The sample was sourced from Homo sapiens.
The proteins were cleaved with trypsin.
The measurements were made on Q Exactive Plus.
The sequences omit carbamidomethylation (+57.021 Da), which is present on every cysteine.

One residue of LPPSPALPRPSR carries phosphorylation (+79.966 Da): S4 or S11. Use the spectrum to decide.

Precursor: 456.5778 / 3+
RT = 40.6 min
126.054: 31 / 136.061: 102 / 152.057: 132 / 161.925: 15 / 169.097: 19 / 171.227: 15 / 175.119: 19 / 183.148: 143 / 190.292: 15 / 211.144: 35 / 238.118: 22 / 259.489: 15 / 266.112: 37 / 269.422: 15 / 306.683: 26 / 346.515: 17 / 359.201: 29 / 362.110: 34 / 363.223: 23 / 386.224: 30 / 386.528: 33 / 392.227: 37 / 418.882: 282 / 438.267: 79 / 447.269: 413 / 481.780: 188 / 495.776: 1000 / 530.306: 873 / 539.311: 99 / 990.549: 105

y5 2+ at 306.683, y3 at 359.201 and y8 2+ at 447.269 will fit S4 but will not fit S11. The peptide is LPPS(ph)PALPRPSR, with the modification on S4.

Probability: 99%
Ion assignments:
ion	m/z
y1	175.119
y3	359.201
y5 2+	306.683
y6 2+	363.223
y8 2+	447.269
y11 3+	418.882
b2	211.144
y8-H2O 2+	438.267
y9-H3PO4 2+	481.780
y10-H3PO4 2+	530.306
a2	183.148
int(PA)	169.097
int(PPS(ph))	362.110